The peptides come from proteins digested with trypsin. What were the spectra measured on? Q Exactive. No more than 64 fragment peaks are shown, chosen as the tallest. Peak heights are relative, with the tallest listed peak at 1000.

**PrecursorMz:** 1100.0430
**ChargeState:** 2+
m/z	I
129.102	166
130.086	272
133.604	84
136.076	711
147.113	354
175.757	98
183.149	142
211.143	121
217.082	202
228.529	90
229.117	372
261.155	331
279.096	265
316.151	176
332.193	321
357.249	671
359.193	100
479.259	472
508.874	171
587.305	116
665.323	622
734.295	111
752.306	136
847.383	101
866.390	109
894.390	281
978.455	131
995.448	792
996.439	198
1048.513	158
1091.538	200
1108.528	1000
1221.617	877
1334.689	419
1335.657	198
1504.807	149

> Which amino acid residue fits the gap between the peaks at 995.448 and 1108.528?
Delta = 113.080; match: leucine or isoleucine (L/I) (residue mass 113.084).

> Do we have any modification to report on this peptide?
No, none to report.

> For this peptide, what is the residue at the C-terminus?
Lysine, symbol K.

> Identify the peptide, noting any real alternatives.
LDYDTSGLLLLTNDGEFANK
Confidence in the match: 0.99

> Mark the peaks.
147.113 -> y1; 261.155 -> y2; 332.193 -> y3; 479.259 -> y4; 665.323 -> y6; 894.390 -> y8; 995.448 -> y9; 1108.528 -> y10; 1221.617 -> y11; 1334.689 -> y12; 1504.807 -> y14; 229.117 -> b2; 752.306 -> b7; 129.102 -> y1-H2O; 130.086 -> y1-NH3; 734.295 -> b7-H2O; 847.383 -> b8-H2O; 1091.538 -> p-NH3++; 217.082 -> internal-DT; 279.096 -> internal-DY; 359.193 -> internal-TSGL; 136.076 -> imm. Y

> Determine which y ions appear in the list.
y1, y2, y3, y4, y6, y8, y9, y10, y11, y12 and y14.

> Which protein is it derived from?
Ribosomal large subunit pseudouridine synthase B (rluB, P35159), residues 101 to 120.

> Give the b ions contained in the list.
b2 and b7.

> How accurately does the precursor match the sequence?
-1.3 ppm, based on a calculated m/z of 1100.0444.